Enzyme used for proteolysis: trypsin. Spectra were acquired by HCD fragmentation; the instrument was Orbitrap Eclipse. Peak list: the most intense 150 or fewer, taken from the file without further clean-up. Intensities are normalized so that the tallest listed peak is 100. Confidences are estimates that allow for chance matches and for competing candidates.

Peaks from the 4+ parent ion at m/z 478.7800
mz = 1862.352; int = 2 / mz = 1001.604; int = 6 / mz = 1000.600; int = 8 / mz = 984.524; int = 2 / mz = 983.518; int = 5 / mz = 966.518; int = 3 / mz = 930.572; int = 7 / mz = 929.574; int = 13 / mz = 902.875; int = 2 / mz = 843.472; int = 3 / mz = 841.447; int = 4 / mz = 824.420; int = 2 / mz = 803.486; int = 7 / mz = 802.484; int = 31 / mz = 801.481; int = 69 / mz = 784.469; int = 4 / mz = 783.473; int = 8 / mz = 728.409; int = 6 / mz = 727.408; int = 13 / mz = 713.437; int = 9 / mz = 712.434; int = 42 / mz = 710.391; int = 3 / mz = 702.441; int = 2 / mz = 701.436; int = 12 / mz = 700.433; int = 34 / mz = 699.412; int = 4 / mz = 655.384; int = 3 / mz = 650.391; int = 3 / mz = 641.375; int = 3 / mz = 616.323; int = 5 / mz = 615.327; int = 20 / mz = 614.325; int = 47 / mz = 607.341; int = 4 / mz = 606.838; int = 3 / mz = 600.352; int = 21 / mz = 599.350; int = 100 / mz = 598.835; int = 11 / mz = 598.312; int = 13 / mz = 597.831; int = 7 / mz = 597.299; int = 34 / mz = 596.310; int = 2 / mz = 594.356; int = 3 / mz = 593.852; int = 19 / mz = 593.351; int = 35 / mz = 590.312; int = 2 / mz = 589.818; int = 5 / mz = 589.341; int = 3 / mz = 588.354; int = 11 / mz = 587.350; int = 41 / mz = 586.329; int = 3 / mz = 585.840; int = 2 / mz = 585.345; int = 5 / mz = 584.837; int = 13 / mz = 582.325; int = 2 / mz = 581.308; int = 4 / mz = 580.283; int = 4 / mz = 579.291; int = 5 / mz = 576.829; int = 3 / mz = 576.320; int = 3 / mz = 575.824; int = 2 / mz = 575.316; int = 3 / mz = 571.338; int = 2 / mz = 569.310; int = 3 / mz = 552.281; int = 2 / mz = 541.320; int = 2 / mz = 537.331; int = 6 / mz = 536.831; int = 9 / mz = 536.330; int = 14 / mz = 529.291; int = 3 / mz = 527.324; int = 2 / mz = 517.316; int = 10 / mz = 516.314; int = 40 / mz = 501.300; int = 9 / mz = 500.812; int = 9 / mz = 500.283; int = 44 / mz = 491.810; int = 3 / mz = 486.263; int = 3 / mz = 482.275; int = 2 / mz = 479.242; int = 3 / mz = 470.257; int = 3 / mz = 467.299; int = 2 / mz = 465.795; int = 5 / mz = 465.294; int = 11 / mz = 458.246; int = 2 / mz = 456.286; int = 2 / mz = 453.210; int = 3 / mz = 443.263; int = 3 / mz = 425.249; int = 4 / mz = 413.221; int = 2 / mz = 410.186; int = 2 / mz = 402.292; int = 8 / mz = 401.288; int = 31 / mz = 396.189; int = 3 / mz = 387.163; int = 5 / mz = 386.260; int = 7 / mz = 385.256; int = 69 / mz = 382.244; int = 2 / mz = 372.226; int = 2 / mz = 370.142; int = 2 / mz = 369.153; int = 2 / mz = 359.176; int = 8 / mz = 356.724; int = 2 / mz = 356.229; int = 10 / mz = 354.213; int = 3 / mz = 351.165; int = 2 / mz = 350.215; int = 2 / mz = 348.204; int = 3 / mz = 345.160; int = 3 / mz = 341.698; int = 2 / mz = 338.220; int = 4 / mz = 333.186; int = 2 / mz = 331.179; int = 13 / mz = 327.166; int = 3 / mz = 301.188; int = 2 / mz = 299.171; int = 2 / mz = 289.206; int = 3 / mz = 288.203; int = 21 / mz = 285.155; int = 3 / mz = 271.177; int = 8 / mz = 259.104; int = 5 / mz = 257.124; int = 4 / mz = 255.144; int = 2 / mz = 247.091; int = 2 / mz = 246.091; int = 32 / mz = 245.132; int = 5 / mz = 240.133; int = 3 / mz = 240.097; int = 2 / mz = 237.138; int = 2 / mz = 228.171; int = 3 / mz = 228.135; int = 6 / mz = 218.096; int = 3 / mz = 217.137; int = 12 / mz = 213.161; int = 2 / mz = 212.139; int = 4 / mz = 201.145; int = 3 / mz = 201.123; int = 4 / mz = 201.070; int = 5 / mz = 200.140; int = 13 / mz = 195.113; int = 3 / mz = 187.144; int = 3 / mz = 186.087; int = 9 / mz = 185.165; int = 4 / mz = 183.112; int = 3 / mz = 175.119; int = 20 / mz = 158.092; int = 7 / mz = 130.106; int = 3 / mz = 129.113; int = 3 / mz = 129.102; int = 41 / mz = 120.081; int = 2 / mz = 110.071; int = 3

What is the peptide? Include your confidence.
KVQSGNINAAKTIADIIR (0.99)

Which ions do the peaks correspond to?
129.11 imm. R, 158.09 y1-NH3, 175.12 y1, 186.09 int(NA), 200.14 int(AK), 201.15 int(AK) isotope, 228.14 int(VQ), 228.17 b2, 257.12 int(NAA), 259.10 int(SGN), 271.18 y2-NH3, 285.16 int(GNI), 288.20 y2, 289.21 y2 isotope, 299.17 int(INA), 301.19 int(AKT), 338.22 b3-H2O, 356.23 b3, 372.23 int(AAKT), 387.16 int(QSGN), 401.29 y3, 402.29 y3 isotope, 425.25 b4-H2O, 443.26 b4, 456.29 y8-H2O(2+), 465.29 y8(2+), 465.80 y8(2+) isotope, 482.28 b5-H2O, 491.81 y9-H2O(2+), 500.28 b5, 500.81 y9(2+), 516.31 y4, 517.32 y4 isotope, 527.32 y10-H2O(2+), 536.33 y10(2+), 536.83 y10(2+) isotope, 537.33 y10(2+) 2nd isotope, 584.84 y11-NH3(2+), 586.33 a6, 587.35 y5, 588.35 y5 isotope, 593.35 y11(2+), 593.85 y11(2+) isotope, 594.36 y11(2+) 2nd isotope, 596.31 b6-H2O, 597.30 b6-NH3, 597.83 b12-H2O(2+), 606.84 b12(2+), 607.34 b12(2+) isotope, 614.33 b6, 615.33 b6 isotope, 641.38 y12-NH3(2+), 699.41 a7, 700.43 y6, 701.44 y6 isotope, 702.44 y6 2nd isotope, 710.39 b7-NH3, 727.41 b7, 728.41 b7 isotope, 783.47 y7-H2O, 801.48 y7, 802.48 y7 isotope, 803.49 y7 2nd isotope, 824.42 b8-NH3, 841.45 b8, 929.57 y8, 930.57 y8 isotope, 983.52 b10, 984.52 b10 isotope
Likely interfering peptide: GGMIVDPLR (2+, m/z 479.26): 246.09 b3, 359.18 b4, 385.26 y3, 458.25 b5, 599.35 y5, 712.43 y6, 843.47 y7